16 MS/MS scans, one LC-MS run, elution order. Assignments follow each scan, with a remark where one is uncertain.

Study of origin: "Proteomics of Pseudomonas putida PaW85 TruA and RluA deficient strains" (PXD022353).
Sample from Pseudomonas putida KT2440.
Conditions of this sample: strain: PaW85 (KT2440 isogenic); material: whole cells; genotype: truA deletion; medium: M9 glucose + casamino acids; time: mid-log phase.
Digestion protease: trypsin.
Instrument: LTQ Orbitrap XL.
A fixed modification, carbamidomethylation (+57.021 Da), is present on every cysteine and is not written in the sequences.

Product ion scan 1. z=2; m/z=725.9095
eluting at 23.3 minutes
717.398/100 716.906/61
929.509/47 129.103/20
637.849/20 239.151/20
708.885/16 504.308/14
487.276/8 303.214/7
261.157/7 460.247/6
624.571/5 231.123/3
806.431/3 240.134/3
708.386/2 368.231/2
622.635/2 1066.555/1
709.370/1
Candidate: QKKHPTGTIAQNK, 0.90
Modifications: none; Elemental formula: C62H107N21O19; Taxon: Pseudomonas putida
Fragment assignments:
129.103,y1-H2O
239.151,b2-H2O
240.134,b2-NH3
261.157,y2
368.231,b3-NH3
460.247,y4
487.276,b9-H2O(2+)
504.308,b4-H2O
716.906,precursor-H2O(2+)
717.398,precursor-NH3(2+)
929.509,y9
1066.555,y10

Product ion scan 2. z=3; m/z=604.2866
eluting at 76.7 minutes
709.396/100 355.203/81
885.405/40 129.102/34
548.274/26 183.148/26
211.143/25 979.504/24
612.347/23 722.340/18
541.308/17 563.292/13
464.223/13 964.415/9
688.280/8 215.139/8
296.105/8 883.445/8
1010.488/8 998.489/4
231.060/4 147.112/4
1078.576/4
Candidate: LSDNEELDDAPASAHVK, 0.90
Modifications: none; Elemental formula: C75H119N21O31; Taxon: Pseudomonas putida
Fragment assignments:
129.102,y1-H2O
147.112,y1
231.060,internal DD
355.203,y7(2+)
464.223,internal PASAH
541.308,y5
563.292,internal PASAHV
612.347,y6
688.280,b6
709.396,y7
1010.488,y10

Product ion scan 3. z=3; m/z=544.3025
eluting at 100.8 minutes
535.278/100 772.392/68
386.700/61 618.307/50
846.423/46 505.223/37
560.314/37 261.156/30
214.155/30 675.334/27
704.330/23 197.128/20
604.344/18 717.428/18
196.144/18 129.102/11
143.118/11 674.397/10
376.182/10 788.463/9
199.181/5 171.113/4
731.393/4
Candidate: KQLYAIAAPDASVQR, 0.90
Modifications: none; Elemental formula: C72H119N21O22; Taxon: Pseudomonas putida
Fragment assignments:
386.700,y7(2+)
560.314,y5
604.344,b5
675.334,y6
717.428,b6
772.392,y7
788.463,b7

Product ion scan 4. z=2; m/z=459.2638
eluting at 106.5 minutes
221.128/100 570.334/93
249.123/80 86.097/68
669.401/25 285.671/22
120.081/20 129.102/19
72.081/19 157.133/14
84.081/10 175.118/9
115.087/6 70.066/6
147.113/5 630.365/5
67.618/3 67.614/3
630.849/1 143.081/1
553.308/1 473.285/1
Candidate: TFVPNALR, 0.98
Modifications: none; Elemental formula: C42H68N12O11; Taxon: Pseudomonas putida
Fragment assignments:
70.066,imm. P
72.081,imm. V
86.097,imm. L/I
120.081,imm. F
175.118,y1
221.128,a2
249.123,b2
285.671,y5(2+)
473.285,y4
553.308,y5-NH3
570.334,y5
669.401,y6

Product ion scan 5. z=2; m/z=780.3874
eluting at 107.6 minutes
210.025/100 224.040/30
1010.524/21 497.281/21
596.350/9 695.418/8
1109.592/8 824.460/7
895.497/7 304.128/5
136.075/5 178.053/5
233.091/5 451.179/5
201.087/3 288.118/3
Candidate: YSAEVDAEVVPQPR, 0.99
Modifications: none; Elemental formula: C68H106N18O24; Taxon: Pseudomonas putida
Fragment assignments:
136.075,imm. Y
201.087,internal AE
233.091,b2-H2O
288.118,internal SAE
304.128,b3-H2O
451.179,b4
497.281,y4
596.350,y5
695.418,y6
824.460,y7
895.497,y8
1010.524,y9
1109.592,y10

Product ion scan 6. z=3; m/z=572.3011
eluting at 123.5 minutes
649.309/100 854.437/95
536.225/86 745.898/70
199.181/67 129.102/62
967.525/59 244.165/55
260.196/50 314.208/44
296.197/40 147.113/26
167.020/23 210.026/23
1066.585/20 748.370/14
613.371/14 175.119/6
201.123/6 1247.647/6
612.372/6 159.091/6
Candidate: AVRPLSDDLVISCNR, 0.90
Modifications: only the fixed ones; Elemental formula: C71H123N23O24S; Taxon: Pseudomonas putida
Fragment assignments:
175.119,y1
201.123,internal LS
536.225,y4
649.309,y5
748.370,y6
854.437,b8
967.525,b9
1066.585,b10

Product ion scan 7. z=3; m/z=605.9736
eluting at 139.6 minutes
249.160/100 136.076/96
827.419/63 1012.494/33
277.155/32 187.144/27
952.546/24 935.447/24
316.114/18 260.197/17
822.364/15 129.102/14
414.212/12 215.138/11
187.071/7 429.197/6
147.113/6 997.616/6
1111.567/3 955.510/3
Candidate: YLGEELVGQPSSHIMR, 0.90
Modifications: none; Elemental formula: C79H126N22O25S; Taxon: Pseudomonas putida
Fragment assignments:
136.076,imm. Y
187.071,internal GE
249.160,a2
277.155,b2
316.114,internal GEE
414.212,y7(2+)
429.197,internal LGEE
827.419,y7
1012.494,y9
1111.567,y10

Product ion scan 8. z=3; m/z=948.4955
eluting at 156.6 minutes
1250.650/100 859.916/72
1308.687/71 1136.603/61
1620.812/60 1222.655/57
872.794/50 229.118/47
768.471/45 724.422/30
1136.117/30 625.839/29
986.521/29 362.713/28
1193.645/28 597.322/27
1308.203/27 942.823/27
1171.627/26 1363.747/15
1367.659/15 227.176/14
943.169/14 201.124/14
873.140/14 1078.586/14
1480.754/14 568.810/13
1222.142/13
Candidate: VETATADALHCVVIIGGPLSDHKGINR, 0.90
Modifications: only the fixed ones; Elemental formula: C122H203N37O39S; Taxon: Pseudomonas putida
Fragment assignments:
201.124,a2
227.176,internal II
229.118,b2
362.713,y6(2+)
568.810,y10(2+)
597.322,y11(2+)
625.839,y12(2+)
724.422,y6
942.823,precursor-NH3(3+)
986.521,y18(2+)
1078.586,y20(2+)
1136.117,y21(2+)
1136.603,y10
1171.627,y22(2+)
1193.645,y11
1222.142,y23(2+)
1250.650,y12
1308.203,y25(2+)
1363.747,y13
1367.659,b13
1480.754,b14

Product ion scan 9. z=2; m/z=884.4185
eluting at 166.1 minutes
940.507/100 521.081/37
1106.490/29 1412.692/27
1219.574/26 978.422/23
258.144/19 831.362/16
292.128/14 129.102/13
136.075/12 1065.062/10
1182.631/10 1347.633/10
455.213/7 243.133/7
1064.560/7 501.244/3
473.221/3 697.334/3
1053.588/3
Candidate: TGVYQLQFSAGDYYR, 0.99
Modifications: none; Elemental formula: C81H114N20O25; Taxon: Pseudomonas putida
Fragment assignments:
136.075,imm. Y
258.144,b3
501.244,y3
831.362,y7
978.422,y8
1106.490,y9
1219.574,y10
1347.633,y11

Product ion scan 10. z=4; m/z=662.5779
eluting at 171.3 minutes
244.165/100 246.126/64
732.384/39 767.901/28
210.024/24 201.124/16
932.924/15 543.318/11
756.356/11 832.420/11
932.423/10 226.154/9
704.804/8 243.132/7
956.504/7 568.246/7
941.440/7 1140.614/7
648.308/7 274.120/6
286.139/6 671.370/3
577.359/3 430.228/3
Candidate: CLNGLEHFDQGHVAIDGLQLADPK, 0.90
Modifications: only the fixed ones; Elemental formula: C115H179N33O37S; Taxon: Pseudomonas putida
Fragment assignments:
226.154,y2-H2O
243.132,internal LE
244.165,y2
246.126,a2
274.120,b2
286.139,internal IDG
430.228,y4
543.318,y5
671.370,y6
704.804,b12(2+)
932.423,b17(2+)
932.924,b17(2+)+i
956.504,y9
1140.614,y11

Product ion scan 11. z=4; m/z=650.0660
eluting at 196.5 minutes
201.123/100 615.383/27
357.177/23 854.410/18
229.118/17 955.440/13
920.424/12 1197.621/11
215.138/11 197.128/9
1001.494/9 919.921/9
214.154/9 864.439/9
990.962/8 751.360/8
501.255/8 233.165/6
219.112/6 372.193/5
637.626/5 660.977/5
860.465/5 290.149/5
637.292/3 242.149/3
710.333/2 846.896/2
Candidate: DIQLFAAMSGDHNPVHLDAEFAAK, 0.90
Modifications: none; Elemental formula: C115H173N31O36S; Taxon: Pseudomonas putida
Fragment assignments:
197.128,internal PV
201.123,a2
214.154,internal IQ-CO
219.112,internal FA
229.118,b2
242.149,internal IQ
290.149,internal FAA
357.177,b3
501.255,y9(2+)
637.292,y18(3+)
637.626,y18(3+)+i
660.977,y19(3+)
751.360,y7
854.410,y16(2+)
864.439,y8
919.921,y17(2+)
920.424,y17(2+)+i
955.440,y18(2+)
990.962,y19(2+)
1001.494,y9
1197.621,y11

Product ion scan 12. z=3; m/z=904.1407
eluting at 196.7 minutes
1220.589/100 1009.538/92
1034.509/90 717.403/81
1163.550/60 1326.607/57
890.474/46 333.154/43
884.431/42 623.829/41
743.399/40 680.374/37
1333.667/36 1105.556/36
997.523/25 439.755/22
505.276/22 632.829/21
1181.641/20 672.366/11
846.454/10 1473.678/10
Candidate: VLARPGHFMPASLIDSQFAALESPR, 0.90
Modifications: none; Elemental formula: C122H192N34O34S; Taxon: Pseudomonas putida
Fragment assignments:
439.755,b8(2+)
505.276,b9(2+)
623.829,b12-H2O(2+)
632.829,b12(2+)
672.366,y6
680.374,b13-H2O(2+)
743.399,y7
890.474,y8
1009.538,b9
1105.556,y10
1220.589,y11
1333.667,y12
Looks chimeric with: GFQFYEGMEPAQFVR/2 at m/z 903.41, with b3 333.154, y6 717.403, y9 1034.509, y10 1163.550, y11 1326.607, y12 1473.678

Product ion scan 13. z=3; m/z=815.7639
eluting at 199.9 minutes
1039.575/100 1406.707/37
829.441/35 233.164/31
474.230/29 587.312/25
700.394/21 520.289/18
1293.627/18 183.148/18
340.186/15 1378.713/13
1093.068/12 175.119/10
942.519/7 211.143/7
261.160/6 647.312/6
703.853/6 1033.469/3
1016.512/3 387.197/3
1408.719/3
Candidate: FIDQVREQYNLPIEILSPDR, 0.50; alternatively FIDQVREQYNLPIELLSPDR, 0.50
I/L variants: identical fragment masses.
Fragment assignments, assuming the first:
175.119,y1
183.148,internal LP-CO
211.143,internal LP
233.164,a2
261.160,b2
340.186,internal PIE
387.197,y3
474.230,y4
520.289,y9(2+)
587.312,y5
647.312,b10(2+)
700.394,y6
703.853,b11(2+)
829.441,y7
942.519,y8
1016.512,b8
1039.575,y9
1093.068,y18(2+)
1293.627,b10
1378.713,a11
1406.707,b11

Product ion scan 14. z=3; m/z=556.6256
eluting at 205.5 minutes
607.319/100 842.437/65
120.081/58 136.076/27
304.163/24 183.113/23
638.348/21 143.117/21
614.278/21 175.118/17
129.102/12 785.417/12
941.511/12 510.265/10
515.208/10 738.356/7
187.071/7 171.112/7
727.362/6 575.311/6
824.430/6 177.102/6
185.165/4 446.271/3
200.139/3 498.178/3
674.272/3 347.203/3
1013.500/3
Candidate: QGDDVVLVGFGTFSVK, 0.90
Modifications: none; Elemental formula: C76H118N18O24; Taxon: Pseudomonas putida
Fragment assignments:
120.081,imm. F
129.102,y1-H2O
304.163,internal VGF
498.178,b5-NH3
515.208,b5
614.278,b6
638.348,y6
727.362,b7
785.417,y7
824.430,y8-H2O
842.437,y8
941.511,y9
1013.500,b10-NH3

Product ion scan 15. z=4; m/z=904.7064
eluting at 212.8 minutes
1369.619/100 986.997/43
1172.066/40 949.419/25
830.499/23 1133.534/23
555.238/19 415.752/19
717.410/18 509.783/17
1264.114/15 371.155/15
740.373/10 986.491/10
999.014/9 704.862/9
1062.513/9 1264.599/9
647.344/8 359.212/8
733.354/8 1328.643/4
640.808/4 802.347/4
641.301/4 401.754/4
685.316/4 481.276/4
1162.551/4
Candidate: HRPVGLGIMGFQDALYLQHIPYGSDAAVEFADK, 0.90
Modifications: none; Elemental formula: C165H247N43O47S; Taxon: Pseudomonas putida
Fragment assignments:
359.212,b7(2+)
415.752,b8(2+)
481.276,b9(2+)
509.783,b10(2+)
647.344,b12(2+)
685.316,y13(2+)
704.862,b13(2+)
717.410,b7
733.354,y14-NH3(2+)
740.373,b14(2+)
830.499,b8
999.014,b18(2+)
1369.619,y13

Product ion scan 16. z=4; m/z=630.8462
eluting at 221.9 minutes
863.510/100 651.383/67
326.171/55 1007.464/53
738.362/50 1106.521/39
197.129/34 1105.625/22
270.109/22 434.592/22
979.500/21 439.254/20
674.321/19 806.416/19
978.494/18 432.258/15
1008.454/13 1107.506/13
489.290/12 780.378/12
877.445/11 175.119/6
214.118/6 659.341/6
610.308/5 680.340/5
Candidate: DILHMQPGDVIPVELPEHLVLR, 0.90
Modifications: none; Elemental formula: C114H186N30O32S; Taxon: Pseudomonas putida
Fragment assignments:
175.119,y1
197.129,internal PV
270.109,internal PGD
326.171,internal PVE
432.258,y7(2+)
434.592,y11(3+)
439.254,internal IPVE
610.308,b5
651.383,y11(2+)
738.362,b6
863.510,y7
1007.464,b9